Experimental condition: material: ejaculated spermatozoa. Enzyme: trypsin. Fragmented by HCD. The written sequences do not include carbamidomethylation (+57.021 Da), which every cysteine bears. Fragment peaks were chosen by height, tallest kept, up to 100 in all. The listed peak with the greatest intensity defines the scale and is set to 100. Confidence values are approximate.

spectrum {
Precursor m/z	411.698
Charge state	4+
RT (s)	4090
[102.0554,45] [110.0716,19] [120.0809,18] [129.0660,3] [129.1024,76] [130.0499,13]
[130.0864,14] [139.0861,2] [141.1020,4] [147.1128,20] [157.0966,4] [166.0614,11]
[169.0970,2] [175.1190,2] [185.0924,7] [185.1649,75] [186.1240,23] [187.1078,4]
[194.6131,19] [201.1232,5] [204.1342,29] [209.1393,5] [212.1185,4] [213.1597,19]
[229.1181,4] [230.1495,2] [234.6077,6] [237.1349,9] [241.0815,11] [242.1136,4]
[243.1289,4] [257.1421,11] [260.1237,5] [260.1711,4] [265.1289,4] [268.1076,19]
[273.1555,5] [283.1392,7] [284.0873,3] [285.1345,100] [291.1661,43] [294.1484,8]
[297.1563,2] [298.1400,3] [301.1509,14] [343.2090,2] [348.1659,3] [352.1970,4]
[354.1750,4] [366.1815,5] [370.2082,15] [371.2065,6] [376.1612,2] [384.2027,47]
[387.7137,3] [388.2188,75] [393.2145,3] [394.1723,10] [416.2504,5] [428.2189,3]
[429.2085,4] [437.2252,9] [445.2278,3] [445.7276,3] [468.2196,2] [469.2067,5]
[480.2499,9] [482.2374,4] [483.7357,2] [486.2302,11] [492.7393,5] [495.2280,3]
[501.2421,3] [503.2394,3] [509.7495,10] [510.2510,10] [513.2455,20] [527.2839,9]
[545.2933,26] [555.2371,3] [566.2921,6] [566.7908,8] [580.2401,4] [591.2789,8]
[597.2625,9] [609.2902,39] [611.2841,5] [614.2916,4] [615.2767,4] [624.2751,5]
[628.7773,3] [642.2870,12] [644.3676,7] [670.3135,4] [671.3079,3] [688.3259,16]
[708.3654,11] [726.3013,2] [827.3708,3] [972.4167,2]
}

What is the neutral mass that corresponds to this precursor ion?
Take the m/z, subtract 1.00728, multiply what remains by 4, and you get 1642.763 Da.

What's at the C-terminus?
Lysine, K.

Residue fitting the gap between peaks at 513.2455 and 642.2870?
The step is 129.0415; glutamate (E) has residue mass 129.0426 and matches it.

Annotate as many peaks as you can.
147.1128 -> y1 +K; 204.1342 -> y2 +G; 291.1661 -> y3 +S; 388.2188 -> y4 +P; 194.6131 -> y4(2+); 688.3259 -> y7 +GQD; 437.2252 -> y9(2+) +GK; 285.1345 -> b2 +FH; 384.2027 -> b3 +V; 513.2455 -> b4 +E; 642.2870 -> b5 +E; 628.7773 -> b11(2+); 129.1024 -> y1-H2O; 130.0864 -> y1-NH3; 186.1240 -> y2-H2O; 187.1078 -> y2-NH3; 273.1555 -> y3-H2O; 370.2082 -> y4-H2O; 670.3135 -> y7-H2O; 428.2189 -> y9-H2O(2+); 492.7393 -> y10-H2O(2+); 624.2751 -> b5-H2O; 257.1421 -> a2; 614.2916 -> a5; 157.0966 -> internal-PS-CO; 185.0924 -> internal-PS; 201.1232 -> internal-VE-CO; 209.1393 -> internal-HV-CO; 229.1181 -> internal-VE; 237.1349 -> internal-HV; 242.1136 -> internal-PSG; 371.2065 -> internal-GKGQ; 429.2085 -> internal-KGQD; 102.0554 -> imm(E); 110.0716 -> imm(H); 120.0809 -> imm(F)

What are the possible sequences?
FHVEEEGKGQDPSGK (confidence 99%)

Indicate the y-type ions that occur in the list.
y1, y2, y3, y4, y7 and y9.

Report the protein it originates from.
Phosphoglycerate kinase 2 (PGK2, P07205), residues 124 to 138.

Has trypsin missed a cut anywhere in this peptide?
Cleavage was missed after K8, for a total of 1.